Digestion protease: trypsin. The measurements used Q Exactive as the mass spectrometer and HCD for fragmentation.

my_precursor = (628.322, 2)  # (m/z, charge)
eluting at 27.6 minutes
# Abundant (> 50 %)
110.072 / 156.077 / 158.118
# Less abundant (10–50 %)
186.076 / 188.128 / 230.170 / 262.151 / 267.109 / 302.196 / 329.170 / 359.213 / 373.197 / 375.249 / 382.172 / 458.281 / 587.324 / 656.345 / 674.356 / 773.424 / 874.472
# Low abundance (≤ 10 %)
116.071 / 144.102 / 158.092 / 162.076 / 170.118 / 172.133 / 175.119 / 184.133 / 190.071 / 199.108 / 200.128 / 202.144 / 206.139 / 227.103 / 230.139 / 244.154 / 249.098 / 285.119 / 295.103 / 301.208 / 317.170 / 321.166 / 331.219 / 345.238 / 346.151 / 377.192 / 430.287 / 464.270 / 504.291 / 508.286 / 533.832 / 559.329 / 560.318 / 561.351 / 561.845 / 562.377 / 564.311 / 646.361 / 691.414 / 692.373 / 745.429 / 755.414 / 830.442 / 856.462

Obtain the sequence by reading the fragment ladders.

A precursor at m/z 628.322 with charge 2+ means a neutral mass of 1254.629 Da.

Here is the y series, read from the C-terminus and starting from water plus a proton (19.018):
y1 156.077: +137.059 = H
y2 285.119: +129.042 = E
y3 382.172: +97.053 = P
Subtracting the last y ion from MH+: 873.46 = an unread stretch

Beginning at a proton (1.007), read the b ions from the N-terminus:
b1 359.213: +358.206 = E with the terminal +229.16
b2 458.281: +99.068 = V
b3 587.324: +129.043 = E
b4 674.356: +87.032 = S
b5 773.424: +99.068 = V
b6 874.472: +101.048 = T
Step from the last b ion to MH+ less water: 363.15 = an unread stretch

Peptide: [+229.1629]-EVESVTPEH | calculated mass: 1254.629 Da.

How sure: firm, 99%
Marked peaks:
* 156.077 = y1+
* 110.072 = H immonium
* 674.356 = b4+
* 587.324 = b3+
* 230.170 = intact tag
* 359.213 = b1+
* 382.172 = y3+
* 773.424 = b5+
* 458.281 = b2+
* 656.345 = b4-H2O+
* 874.472 = b6+
* 267.109 = y2-H2O+
* 755.414 = b5-H2O+
* 856.462 = b6-H2O+
* 745.429 = a5+
* 199.108 = int. TP
* 331.219 = a1+
* 646.361 = a4+
* 285.119 = y2+
* 227.103 = int. PE
* 430.287 = a2+
* 559.329 = a3+